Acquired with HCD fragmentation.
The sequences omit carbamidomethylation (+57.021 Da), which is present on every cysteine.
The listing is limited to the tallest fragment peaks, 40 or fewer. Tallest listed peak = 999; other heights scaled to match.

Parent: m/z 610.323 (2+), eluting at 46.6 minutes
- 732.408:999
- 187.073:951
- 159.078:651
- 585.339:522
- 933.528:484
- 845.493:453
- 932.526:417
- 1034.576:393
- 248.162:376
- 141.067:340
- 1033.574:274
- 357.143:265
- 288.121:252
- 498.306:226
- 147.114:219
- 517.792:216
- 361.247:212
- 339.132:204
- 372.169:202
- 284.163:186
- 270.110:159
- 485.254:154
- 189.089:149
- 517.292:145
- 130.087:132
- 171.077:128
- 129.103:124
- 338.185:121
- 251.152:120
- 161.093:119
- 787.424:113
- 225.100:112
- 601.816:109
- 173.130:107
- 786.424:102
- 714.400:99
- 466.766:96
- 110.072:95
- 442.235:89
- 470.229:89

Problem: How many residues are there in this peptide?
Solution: 11 residues.

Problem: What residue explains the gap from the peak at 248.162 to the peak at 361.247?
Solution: Gap of 113.085 observed, consistent with residue mass 113.084 for leucine or isoleucine (L/I).

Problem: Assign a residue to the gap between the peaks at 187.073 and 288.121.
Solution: Gap 101.048: threonine (T), residue mass 101.048.

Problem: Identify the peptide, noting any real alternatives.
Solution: GETSLFSHLTK
Certainty: 0.99

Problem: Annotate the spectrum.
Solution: y1 147.11; y2 248.16; y3 361.25; y4 498.31; y5 585.34; y6 732.41; y7 845.49; y8 932.53; y8^2 466.77; y9 1033.57; y9^2 517.29; b2 187.07; b3 288.12; y1-H2O 129.10; y1-NH3 130.09; y6-H2O 714.40; b3-H2O 270.11; b4-H2O 357.14; b5-H2O 470.23; a2 159.08; int. TS-CO 161.09; int. TS-H2O 171.08; int. TS 189.09; int. SH 225.10; int. HL 251.15; int. SHL 338.19; int. FSH 372.17; int. LFSH 485.25; H immonium 110.07; y8 M+1 933.53

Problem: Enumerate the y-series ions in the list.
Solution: y1, y2, y3, y4, y5, y6, y7, y8 and y9.

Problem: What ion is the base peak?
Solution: m/z 732.408 is identified as y6, representing the last 6 residues (FSHLTK), charge 1+.